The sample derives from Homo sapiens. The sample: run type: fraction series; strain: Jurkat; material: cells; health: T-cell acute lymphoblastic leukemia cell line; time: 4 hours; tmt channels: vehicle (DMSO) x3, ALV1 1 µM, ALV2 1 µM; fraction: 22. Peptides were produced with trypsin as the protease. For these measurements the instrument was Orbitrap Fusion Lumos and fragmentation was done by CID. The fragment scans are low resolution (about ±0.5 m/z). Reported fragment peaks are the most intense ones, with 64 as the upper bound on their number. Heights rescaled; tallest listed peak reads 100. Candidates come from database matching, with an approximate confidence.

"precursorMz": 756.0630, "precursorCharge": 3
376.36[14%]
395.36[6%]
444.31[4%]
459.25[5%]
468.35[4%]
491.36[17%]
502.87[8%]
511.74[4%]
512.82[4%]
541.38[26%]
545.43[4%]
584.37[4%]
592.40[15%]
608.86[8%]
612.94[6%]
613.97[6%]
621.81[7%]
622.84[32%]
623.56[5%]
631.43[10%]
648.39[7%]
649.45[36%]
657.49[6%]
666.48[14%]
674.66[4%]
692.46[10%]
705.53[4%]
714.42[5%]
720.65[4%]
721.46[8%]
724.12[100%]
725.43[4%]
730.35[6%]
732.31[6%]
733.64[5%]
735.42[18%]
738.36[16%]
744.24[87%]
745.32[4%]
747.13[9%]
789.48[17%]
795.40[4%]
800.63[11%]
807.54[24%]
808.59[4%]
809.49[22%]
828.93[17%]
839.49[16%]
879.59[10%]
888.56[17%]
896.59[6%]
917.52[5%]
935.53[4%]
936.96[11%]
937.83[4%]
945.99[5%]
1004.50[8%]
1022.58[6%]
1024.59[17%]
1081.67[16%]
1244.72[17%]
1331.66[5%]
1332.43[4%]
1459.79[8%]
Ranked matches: {"(+229.16)-TLTFFGQGYSQGTGTDK(+229.16)": 0.99}
Elemental formula: C96[13C]8H158N22[15N]2O32
Calculated monoisotopic mass: 2265.1683 Da
Precursor mass error: -0.5 ppm
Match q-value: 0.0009
Taxon: Homo sapiens
Precursor neutral mass: 2265.167 Da
Order not fixed by the main ion series: T1-L2, G12-T13
Marked peaks: 376.36 (y1) | 491.36 (y2) | 592.40 (y3) | 649.45 (y4) | 807.54 (y6) | 935.53 (y7) | 468.35 (y7 2+) | 1022.58 (y8) | 511.74 (y8 2+) | 621.81 (y10 2+) | 714.42 (y12 2+) | 444.31 (b2) | 545.43 (b3) | 692.46 (b4) | 839.49 (b5) | 896.59 (b6) | 1024.59 (b7) | 1081.67 (b8) | 541.38 (b8 2+) | 1244.72 (b9) | 622.84 (b9 2+) | 1331.66 (b10) | 666.48 (b10 2+) | 1459.79 (b11) | 730.35 (b11 2+) | 809.49 (b13 2+) | 888.56 (b15 2+) | 945.99 (b16 2+) | 631.43 (y4-H2O) | 789.48 (y6-H2O) | 917.52 (y7-H2O) | 502.87 (y8-H2O 2+) | 584.37 (y9-H2O 2+) | 612.94 (y10-H2O 2+) | 705.53 (y12-H2O 2+) | 657.49 (b10-H2O 2+) | 721.46 (b11-H2O 2+) | 800.63 (b13-H2O 2+) | 828.93 (b14-H2O 2+) | 936.96 (b16-H2O 2+) | 879.59 (b15-H2O 2+ or b6-NH3) | 808.59 (y6 13C)